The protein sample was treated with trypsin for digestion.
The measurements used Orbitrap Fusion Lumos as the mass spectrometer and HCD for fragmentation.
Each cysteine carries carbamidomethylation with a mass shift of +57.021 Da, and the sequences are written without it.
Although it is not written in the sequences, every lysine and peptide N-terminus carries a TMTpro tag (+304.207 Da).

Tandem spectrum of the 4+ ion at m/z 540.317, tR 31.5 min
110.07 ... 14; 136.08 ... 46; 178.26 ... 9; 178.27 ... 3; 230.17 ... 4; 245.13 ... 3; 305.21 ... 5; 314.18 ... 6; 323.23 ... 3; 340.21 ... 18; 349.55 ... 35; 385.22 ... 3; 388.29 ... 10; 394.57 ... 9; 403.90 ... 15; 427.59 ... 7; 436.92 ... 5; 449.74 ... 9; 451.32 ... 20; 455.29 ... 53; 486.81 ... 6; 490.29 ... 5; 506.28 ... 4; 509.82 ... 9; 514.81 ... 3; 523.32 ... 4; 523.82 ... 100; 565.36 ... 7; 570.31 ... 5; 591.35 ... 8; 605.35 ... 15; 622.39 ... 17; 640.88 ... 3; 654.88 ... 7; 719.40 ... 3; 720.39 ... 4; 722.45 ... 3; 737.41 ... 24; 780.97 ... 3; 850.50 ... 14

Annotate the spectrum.
451.32 -> y1 +K, 565.36 -> y2 +N, 622.39 -> y3 +G, 737.41 -> y4 +N(deam), 850.50 -> y5 +L, 455.29 -> b3^2+ +KGD, 523.82 -> b4^2+ +H, 349.55 -> b4^3+, 605.35 -> b5^2+ +Y, 403.90 -> b5^3+, 654.88 -> b6^2+ +V, 436.92 -> b6^3+, 719.40 -> y4-18, 720.39 -> y4-17, 514.81 -> b4-18^2+, 110.07 -> imm. H, 136.08 -> imm. Y, 305.21 -> whole tag

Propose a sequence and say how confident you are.
1. KGDHYVLN(deam)GNK (confidence 0.99)

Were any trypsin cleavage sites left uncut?
1, on the C-terminal side of K1.

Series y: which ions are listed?
y1, y2, y3, y4 and y5.